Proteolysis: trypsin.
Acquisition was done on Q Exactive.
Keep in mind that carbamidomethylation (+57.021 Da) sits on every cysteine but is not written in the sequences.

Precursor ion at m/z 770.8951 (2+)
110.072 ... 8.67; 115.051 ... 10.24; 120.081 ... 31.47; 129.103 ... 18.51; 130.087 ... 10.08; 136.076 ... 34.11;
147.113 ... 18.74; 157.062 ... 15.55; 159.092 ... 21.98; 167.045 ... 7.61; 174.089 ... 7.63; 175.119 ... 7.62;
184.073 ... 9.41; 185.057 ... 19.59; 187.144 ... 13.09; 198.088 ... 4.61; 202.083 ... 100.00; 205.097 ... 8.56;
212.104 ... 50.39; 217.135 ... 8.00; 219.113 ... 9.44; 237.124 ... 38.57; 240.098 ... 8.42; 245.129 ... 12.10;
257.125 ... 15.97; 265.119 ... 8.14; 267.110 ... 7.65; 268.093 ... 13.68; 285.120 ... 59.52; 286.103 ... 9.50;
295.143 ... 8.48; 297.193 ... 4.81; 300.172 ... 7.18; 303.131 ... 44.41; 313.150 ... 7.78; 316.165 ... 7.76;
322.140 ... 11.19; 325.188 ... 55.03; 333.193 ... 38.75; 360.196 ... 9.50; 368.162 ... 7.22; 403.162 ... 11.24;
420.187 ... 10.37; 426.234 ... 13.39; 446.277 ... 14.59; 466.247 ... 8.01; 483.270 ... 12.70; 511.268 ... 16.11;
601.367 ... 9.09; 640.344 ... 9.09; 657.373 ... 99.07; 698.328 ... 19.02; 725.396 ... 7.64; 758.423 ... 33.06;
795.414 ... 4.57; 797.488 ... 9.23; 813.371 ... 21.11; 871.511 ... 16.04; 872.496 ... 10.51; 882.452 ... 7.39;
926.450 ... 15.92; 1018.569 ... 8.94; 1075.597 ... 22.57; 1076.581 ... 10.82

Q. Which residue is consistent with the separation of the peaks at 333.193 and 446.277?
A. The distance between the peaks is 113.084, which fits the residue mass of leucine or isoleucine (L/I), 113.084.

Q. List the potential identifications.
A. SNTYGFLTPNLWK, probability 99%

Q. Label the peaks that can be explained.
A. y1 = 147.113, y2 = 333.193, y3 = 446.277, y5 = 657.373, y6 = 758.423, y7 = 871.511, y8 = 1018.569, y9 = 1075.597, b2 = 202.083, b3 = 303.131, y1-H2O = 129.103, y1-NH3 = 130.087, y2-NH3 = 316.165, y5-NH3 = 640.344, b2-H2O = 184.073, b2-NH3 = 185.057, b3-H2O = 285.120, b3-NH3 = 286.103, a2 = 174.089, internal GF = 205.097, internal PN = 212.104, internal TY-CO = 237.124, internal TY = 265.119, internal TPN-H2O = 295.143, internal LW = 300.172, internal TPN = 313.150, internal TYG = 322.140, internal PNL = 325.188, internal YGF = 368.162, internal LTPN = 426.234, internal PNLW = 511.268, immonium F = 120.081, immonium Y = 136.076, immonium W = 159.092

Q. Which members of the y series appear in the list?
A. y1, y2, y3, y5, y6, y7, y8 and y9.